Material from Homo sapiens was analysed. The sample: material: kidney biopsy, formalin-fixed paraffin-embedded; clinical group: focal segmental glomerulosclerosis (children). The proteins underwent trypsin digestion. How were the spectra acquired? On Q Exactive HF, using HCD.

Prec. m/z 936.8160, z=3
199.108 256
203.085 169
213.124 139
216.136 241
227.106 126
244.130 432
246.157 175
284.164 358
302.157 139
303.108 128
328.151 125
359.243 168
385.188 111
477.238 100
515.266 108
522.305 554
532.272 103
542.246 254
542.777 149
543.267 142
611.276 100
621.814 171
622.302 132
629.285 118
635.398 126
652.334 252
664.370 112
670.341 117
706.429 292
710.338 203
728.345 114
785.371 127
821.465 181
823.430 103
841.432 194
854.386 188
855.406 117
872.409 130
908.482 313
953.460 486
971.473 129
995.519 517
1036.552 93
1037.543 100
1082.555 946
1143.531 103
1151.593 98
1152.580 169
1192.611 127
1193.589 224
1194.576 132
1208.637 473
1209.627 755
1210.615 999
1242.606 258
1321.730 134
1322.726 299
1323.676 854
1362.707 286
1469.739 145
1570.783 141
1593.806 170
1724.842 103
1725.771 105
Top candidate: [Carbamidomethyl]-VSPETVDSVIMGNVLQSSSDAIYLAR [likely]
Precursor neutral mass: 2807.426 Da
Ion assignments: 199.108 = int. PE-CO, 216.136 = a2, 227.106 = int. PE, 244.130 = b2, 246.157 = y2, 302.157 = int. IMG, 328.151 = int. PET, 359.243 = y3, 522.305 = y4, 542.246 = int. PETVD, 635.398 = y5, 652.334 = b6-H2O, 670.341 = b6, 706.429 = y6, 785.371 = b7, 821.465 = y7, 854.386 = b8-H2O, 872.409 = b8, 908.482 = y8, 953.460 = b9-H2O, 971.473 = b9, 995.519 = y9, 1082.555 = y10, 1192.611 = y11-H2O, 1193.589 = y11-NH3, 1210.615 = y11, 1323.676 = y12, 1593.806 = y15, 1724.842 = y16